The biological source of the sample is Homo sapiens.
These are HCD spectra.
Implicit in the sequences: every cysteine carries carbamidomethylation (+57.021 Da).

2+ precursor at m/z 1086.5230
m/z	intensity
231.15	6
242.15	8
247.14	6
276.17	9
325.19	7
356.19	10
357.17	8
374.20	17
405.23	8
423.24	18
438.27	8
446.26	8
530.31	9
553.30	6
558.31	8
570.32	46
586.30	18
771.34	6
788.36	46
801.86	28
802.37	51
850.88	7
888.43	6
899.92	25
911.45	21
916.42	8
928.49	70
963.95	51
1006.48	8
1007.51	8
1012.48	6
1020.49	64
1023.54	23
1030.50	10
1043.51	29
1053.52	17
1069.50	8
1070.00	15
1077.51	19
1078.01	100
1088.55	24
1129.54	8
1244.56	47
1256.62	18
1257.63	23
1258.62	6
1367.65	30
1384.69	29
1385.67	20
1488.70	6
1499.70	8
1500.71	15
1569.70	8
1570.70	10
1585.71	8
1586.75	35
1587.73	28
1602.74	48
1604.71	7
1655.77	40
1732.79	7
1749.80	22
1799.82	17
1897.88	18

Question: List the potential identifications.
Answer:
1) KFFYSDQNVDSRDPVQLN (99%)

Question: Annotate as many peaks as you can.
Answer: 374.20: y(3)+ | 570.32: y(5)+ | 928.49: y(8)+ | 1043.51: y(9)+ | 1256.62: y(11)+ | 1384.69: y(12)+ | 1499.70: y(13)+ | 1586.75: y(14)+ | 1749.80: y(15)+ | 276.17: b(2)+ | 423.24: b(3)+ | 586.30: b(4)+ | 788.36: b(6)+ | 916.42: b(7)+ | 1129.54: b(9)+ | 1244.56: b(10)+ | 801.86: b(13)++ | 899.92: b(15)++ | 963.95: b(16)++ | 1020.49: b(17)++ | 356.19: y(3)-H2O+ | 357.17: y(3)-NH3+ | 553.30: y(5)-NH3+ | 911.45: y(8)-NH3+ | 1367.65: y(12)-NH3+ | 1569.70: y(14)-NH3+ | 1732.79: y(15)-NH3+ | 405.23: b(3)-H2O+ | 771.34: b(6)-NH3+ | 558.31: a(4)+ | 1077.51: prec-H2O++ | 1078.01: prec-NH3++ | 242.15: int. QL | 325.19: int. PVQ | 438.27: int. PVQL | 802.37: b(13)++ 13C | 1257.63: y(11)+ 13C | 1570.70: y(14)-NH3+ 13C